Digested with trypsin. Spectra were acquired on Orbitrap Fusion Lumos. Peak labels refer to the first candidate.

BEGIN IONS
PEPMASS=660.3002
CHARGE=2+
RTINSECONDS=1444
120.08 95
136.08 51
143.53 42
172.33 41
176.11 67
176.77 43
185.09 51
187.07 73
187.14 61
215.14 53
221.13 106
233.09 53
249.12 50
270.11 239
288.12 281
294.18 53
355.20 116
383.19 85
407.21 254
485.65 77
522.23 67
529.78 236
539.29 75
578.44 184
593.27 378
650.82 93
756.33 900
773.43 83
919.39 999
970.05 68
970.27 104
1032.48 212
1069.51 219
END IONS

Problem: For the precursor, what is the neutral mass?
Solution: Result 1318.586 Da; calc: (m/z − 1.00728) × 2.

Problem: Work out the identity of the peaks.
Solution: 407.21: y3 +MTR, 522.23: y4 +D, 593.27: y5 +A, 756.33: y6 +Y, 919.39: y7 +Y, 1032.48: y8 +L, 187.07: b2 +AD, 288.12: b3 +T, 270.11: b3-H2O, 383.19: b4-H2O, 187.14: TL-CO internal, 215.14: TL internal, 233.09: MT internal, 136.08: Imm-Y

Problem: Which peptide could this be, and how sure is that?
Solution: ADTLYYADMTR
Confidence: 99%

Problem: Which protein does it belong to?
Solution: Xaa-Pro aminopeptidase (SS50377_11253, V6LVL4), residues 211 to 221.

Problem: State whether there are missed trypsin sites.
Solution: No missed cleavages.

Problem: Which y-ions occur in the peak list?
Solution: y3, y4, y5, y6, y7 and y8.

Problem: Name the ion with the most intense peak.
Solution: What appears at m/z 919.39 is y7, namely the last 7 residues (YYADMTR), charge 1+.